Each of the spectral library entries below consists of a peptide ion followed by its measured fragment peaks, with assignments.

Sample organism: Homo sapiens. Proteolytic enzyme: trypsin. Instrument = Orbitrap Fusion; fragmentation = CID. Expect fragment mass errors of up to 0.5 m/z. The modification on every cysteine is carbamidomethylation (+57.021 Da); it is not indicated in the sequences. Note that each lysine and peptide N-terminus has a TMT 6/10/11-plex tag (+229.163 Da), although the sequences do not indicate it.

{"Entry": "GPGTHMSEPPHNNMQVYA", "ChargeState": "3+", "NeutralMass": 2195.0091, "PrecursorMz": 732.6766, "mz_values": [253.06, 340.41, 405.92, 440.14, 449.21, 504.83, 513.77, 514.42, 515.14, 538.37, 542.13, 552.24, 560.30, 561.17, 573.62, 579.00, 585.54, 606.49, 610.31, 615.71, 616.36, 633.44, 639.55, 642.97, 643.57, 648.88, 649.81, 659.22, 676.22, 679.39, 680.16, 687.85, 693.79, 694.45, 697.71, 700.11, 703.23, 704.34, 710.05, 712.02, 715.18, 720.63, 769.53, 793.75, 818.57, 819.27, 847.39, 859.13, 860.14, 911.04, 918.48, 923.11, 924.12, 959.06, 964.24, 972.65, 973.57, 975.81, 1026.49, 1095.57, 1170.52, 1171.60, 1299.45, 1517.80], "intensity_values": [63, 31, 50, 16, 24, 58, 139, 16, 13, 12, 17, 15, 32, 16, 35, 35, 24, 57, 33, 301, 156, 15, 71, 55, 28, 999, 35, 13, 14, 55, 16, 35, 41, 43, 72, 15, 448, 36, 22, 15, 18, 31, 38, 13, 49, 16, 30, 49, 13, 13, 13, 138, 42, 28, 30, 426, 169, 14, 30, 12, 59, 47, 12, 12], "ion": ["y2", "b5(2+)", "b6(2+)", "", "b7(2+)", "", "b8(2+)", "", "", "", "", "", "", "", "", "", "", "", "", "b15(3+)", "", "", "", "", "", "b16(3+)", "", "", "", "", "", "", "y12(2+)", "", "", "", "b17(3+)", "", "", "", "", "", "", "", "", "", "", "b14(2+)", "", "", "", "b15(2+)", "", "", "", "b16(2+)", "", "", "b8", "", "y10", "y10 iso1", "", ""]}
Probability correct: 99%

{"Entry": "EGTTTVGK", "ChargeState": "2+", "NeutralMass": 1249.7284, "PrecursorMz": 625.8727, "mz_values": [230.15, 301.15, 331.26, 359.23, 372.21, 376.27, 416.28, 433.30, 463.29, 473.27, 489.23, 501.29, 517.30, 532.39, 547.01, 559.33, 560.32, 562.37, 570.72, 574.37, 593.04, 594.05, 594.99, 596.10, 601.99, 603.76, 604.63, 607.56, 608.35, 609.63, 610.42, 613.75, 614.45, 615.56, 617.01, 618.22, 619.38, 633.40, 649.42, 690.81, 719.37, 720.40, 734.51, 735.53, 750.49, 751.66, 770.48, 818.47, 819.48, 875.41, 892.50, 893.43, 921.01, 950.55, 1021.57, 1022.59, 1075.60, 1076.67, 1078.59, 1092.64, 1093.63, 1094.68, 1095.66, 1096.65], "intensity_values": [297, 69, 101, 199, 65, 208, 79, 414, 170, 83, 61, 126, 154, 179, 86, 52, 97, 64, 50, 59, 220, 236, 270, 82, 85, 310, 288, 141, 155, 75, 59, 68, 55, 55, 999, 133, 54, 125, 58, 95, 163, 64, 199, 77, 102, 50, 65, 184, 65, 86, 265, 192, 55, 108, 175, 73, 67, 71, 53, 294, 653, 407, 315, 192], "ion": ["", "", "a1", "b1", "", "y1", "", "y2", "", "", "a3", "", "b3", "y3", "", "", "", "", "", "", "", "", "", "", "", "", "", "", "", "", "", "", "", "y4-H2O", "prec-H2O(2+)", "", "", "y4", "", "", "b5", "b5 iso1", "y5", "y5 iso1", "", "", "", "b6", "b6 iso1", "b7", "y7", "y7 iso1", "", "", "", "", "", "", "", "", "", "", "", ""]}
Probability correct: 99%

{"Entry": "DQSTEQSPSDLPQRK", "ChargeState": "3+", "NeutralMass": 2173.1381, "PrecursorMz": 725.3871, "mz_values": [230.13, 345.14, 358.49, 376.30, 379.26, 386.94, 427.32, 435.89, 436.96, 467.30, 473.33, 499.25, 534.18, 538.12, 556.89, 560.21, 585.31, 626.23, 628.75, 629.99, 642.05, 643.44, 661.53, 673.33, 674.29, 675.48, 681.54, 690.28, 692.49, 693.40, 694.31, 698.41, 699.78, 700.66, 701.30, 703.42, 705.62, 707.39, 709.36, 713.83, 715.46, 716.52, 717.45, 719.52, 740.53, 750.37, 757.43, 772.67, 790.41, 821.20, 851.58, 900.75, 915.71, 918.43, 952.44, 1005.62, 1009.24, 1010.21, 1107.61, 1293.78, 1294.69, 1304.61, 1305.72, 1306.58], "intensity_values": [138, 42, 46, 86, 64, 47, 46, 999, 48, 112, 76, 295, 43, 64, 40, 42, 118, 44, 45, 79, 39, 41, 76, 48, 42, 217, 39, 50, 53, 144, 84, 181, 38, 45, 105, 51, 119, 249, 166, 96, 62, 237, 89, 119, 114, 106, 49, 49, 67, 53, 55, 54, 93, 68, 146, 77, 205, 373, 49, 49, 40, 218, 67, 38], "ion": ["", "b1", "", "y1", "y4(2+)", "", "", "y5(2+)", "", "", "b2", "", "", "", "", "b3", "y8(2+)", "", "", "", "", "", "b4", "", "", "", "", "", "", "", "", "", "", "", "", "", "", "", "b11(2+)", "", "", "", "", "prec-H2O(3+)", "y4-NH3", "", "", "", "b5", "", "y13(2+)", "", "y14(2+)", "b6", "", "b7", "", "", "", "", "", "b10", "b10 iso1", ""]}
Probability correct: 99%

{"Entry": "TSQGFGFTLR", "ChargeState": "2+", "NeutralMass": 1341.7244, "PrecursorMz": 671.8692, "mz_values": [230.12, 287.06, 288.09, 331.23, 376.26, 418.16, 477.18, 505.41, 510.52, 519.22, 528.29, 546.18, 562.47, 593.42, 603.37, 619.55, 633.64, 635.48, 639.71, 641.57, 644.18, 645.64, 649.12, 650.08, 651.16, 653.93, 654.91, 656.21, 657.74, 659.50, 660.32, 662.83, 663.46, 664.45, 665.95, 683.70, 722.66, 740.56, 750.44, 751.62, 797.46, 807.59, 839.48, 843.63, 925.47, 926.51, 954.53, 955.54, 986.48, 1012.56, 1013.49, 1037.55, 1055.66, 1056.58, 1113.64, 1114.65, 1150.60, 1168.70, 1169.67, 1184.69, 1185.66, 1186.63, 1187.63, 1188.61], "intensity_values": [237, 113, 117, 241, 177, 80, 102, 101, 72, 134, 144, 203, 141, 210, 187, 93, 114, 83, 126, 227, 72, 134, 73, 999, 237, 352, 86, 79, 90, 185, 89, 748, 473, 89, 135, 72, 85, 111, 306, 185, 262, 312, 78, 75, 77, 140, 277, 133, 191, 453, 175, 92, 428, 115, 229, 148, 109, 240, 134, 225, 663, 511, 367, 193], "ion": ["", "", "", "b1", "", "b2", "", "", "", "", "b3-H2O", "", "", "y5", "b4", "", "", "", "", "", "", "", "", "", "", "", "", "", "", "", "", "prec-H2O(2+)", "", "", "", "", "", "y6", "b5", "b5 iso1", "y7", "b6", "", "", "y8", "a7", "b7", "b7 iso1", "", "y9", "y9 iso1", "b8-H2O", "b8", "b8 iso1", "", "", "b9-H2O", "b9", "b9 iso1", "", "", "", "", ""]}
Probability correct: 99%